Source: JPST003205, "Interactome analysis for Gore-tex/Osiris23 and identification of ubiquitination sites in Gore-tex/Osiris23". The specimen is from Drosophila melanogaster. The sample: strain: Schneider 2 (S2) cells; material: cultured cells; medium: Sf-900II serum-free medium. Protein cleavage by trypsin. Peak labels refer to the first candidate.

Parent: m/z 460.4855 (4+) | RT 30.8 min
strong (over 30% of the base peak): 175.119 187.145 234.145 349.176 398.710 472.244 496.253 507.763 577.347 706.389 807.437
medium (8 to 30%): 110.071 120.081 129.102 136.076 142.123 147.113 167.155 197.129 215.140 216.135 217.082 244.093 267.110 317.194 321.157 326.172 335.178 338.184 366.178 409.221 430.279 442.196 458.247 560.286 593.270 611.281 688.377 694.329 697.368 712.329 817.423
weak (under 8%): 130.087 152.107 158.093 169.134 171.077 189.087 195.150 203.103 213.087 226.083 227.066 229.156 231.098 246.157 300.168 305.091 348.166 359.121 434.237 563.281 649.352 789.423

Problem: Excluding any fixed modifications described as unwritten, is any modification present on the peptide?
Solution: No, there is none to report.

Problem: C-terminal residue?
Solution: It is arginine (R).

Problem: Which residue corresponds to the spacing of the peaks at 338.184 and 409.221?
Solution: A residue mass of 71.037, that of alanine (A), matches the observed gap of 71.037.

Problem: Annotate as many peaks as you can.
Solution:
| m/z | ion |
|---|---|
| 349.176 | b(6)²⁺ |
| 398.710 | b(7)²⁺ |
| 507.763 | b(9)²⁺ |
| 496.253 | y(4) |
| 472.244 | b(8)²⁺ |
| 187.145 | internal IT-CO |
| 175.119 | y(1) |
| 611.281 | y(5) |
| 110.071 | imm(H) |
| 338.184 | y(2) |
| 197.129 | internal VP |
| 409.221 | y(3) |
| 120.081 | imm(F) |
| 136.076 | imm(Y) |
| 560.286 | b(5) |
| 215.140 | internal IT |
| 267.110 | b(2) |
| 366.178 | b(3) |
| 217.082 | internal TD |
| 321.157 | y(2)-NH3 |
| 712.329 | y(6) |
| 326.172 | internal EVP |
| 593.270 | y(5)-H2O |
| 189.087 | internal TD-CO |
| 158.093 | y(1)-NH3 |
| 348.166 | b(3)-H2O |
| 563.281 | y(10)-NH3²⁺ |
| 169.134 | internal VP-CO |
| 649.352 | internal PPHVFA |

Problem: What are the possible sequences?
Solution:
#1 HEVPPHVFAITDSAYR, probability 0.99

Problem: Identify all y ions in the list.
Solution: y1, y2, y3, y4, y5 and y6.

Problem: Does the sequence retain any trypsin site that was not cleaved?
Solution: Zero missed sites.